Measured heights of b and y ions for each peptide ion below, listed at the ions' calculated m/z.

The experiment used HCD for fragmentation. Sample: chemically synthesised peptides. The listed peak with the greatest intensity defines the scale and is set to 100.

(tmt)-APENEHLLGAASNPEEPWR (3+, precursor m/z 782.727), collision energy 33
175.12	14	y(1)
301.21	10	b(1)
454.23	100	b(6) 2+
458.25	14	y(3)
510.77	24	b(7) 2+
527.30	9	b(3)
567.31	9	b(8) 2+
587.29	7	y(4)
595.82	13	b(9) 2+
631.34	7	b(10) 2+
641.35	11	b(4)
666.86	3	b(11) 2+
770.39	59	b(5)
813.39	13	y(6)
907.45	5	b(6)
927.43	3	y(7)
1014.46	9	y(8)
1085.50	7	y(9)
1086.53	4	b(18) 2+
1156.54	5	y(10)
1213.56	21	y(11)
1326.64	16	y(12)
1439.73	3	y(13)

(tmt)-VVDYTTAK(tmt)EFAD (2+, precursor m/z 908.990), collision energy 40
329.24	74	b(1)
428.31	30	b(2)
543.33	100	b(3)
668.90	10	b(8) 2+
706.40	13	b(4)
733.42	10	b(9) 2+
807.45	17	b(5)
838.45	9	y(5)
908.49	9	b(6)
909.49	83	y(6)
979.53	9	b(7)
1010.54	8	y(7)

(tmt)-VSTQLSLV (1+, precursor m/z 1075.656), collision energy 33
231.17	14	y(2)
329.24	71	b(1)
416.27	46	b(2)
517.32	40	b(3)
645.38	100	b(4)
758.46	58	b(5)
845.49	46	b(6)
958.58	8	b(7)

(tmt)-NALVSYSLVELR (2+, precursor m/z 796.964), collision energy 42
175.12	83	y(1)
288.20	100	y(2)
344.21	77	b(1)
415.25	88	b(2)
417.25	9	y(3)
516.31	7	y(4)
528.33	77	b(3)
627.40	55	b(4)
629.40	4	y(5)
714.43	34	b(5)
716.43	8	y(6)
877.50	11	b(6)
879.49	6	y(7)
964.53	29	b(7)
966.53	22	y(8)
1065.59	19	y(9)
1077.61	6	b(8)
1176.68	3	b(9)
1178.68	10	y(10)
1249.72	14	y(11)

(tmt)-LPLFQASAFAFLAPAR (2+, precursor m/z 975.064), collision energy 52
175.12	78	y(1)
246.16	6	y(2)
343.21	34	y(3)
343.25	100	b(1)
414.25	20	y(4)
440.31	21	b(2)
527.33	7	y(5)
553.39	67	b(3)
674.40	5	y(6)
700.46	33	b(4)
745.44	5	y(7)
828.52	10	b(5)
892.50	3	y(8)
899.56	5	b(6)
963.54	2	y(9)
986.59	5	b(7)
1050.57	2	y(10)
1057.62	2	b(8)
1121.61	3	y(11)

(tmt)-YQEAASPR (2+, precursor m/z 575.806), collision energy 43
175.12	58	y(1)
272.17	40	y(2)
359.20	10	y(3)
393.23	46	b(1)
430.24	8	y(4)
501.28	41	y(5)
521.29	47	b(2)
630.32	12	y(6)
650.33	100	b(3)
721.37	79	b(4)
758.38	19	y(7)
792.41	38	b(5)
879.44	13	b(6)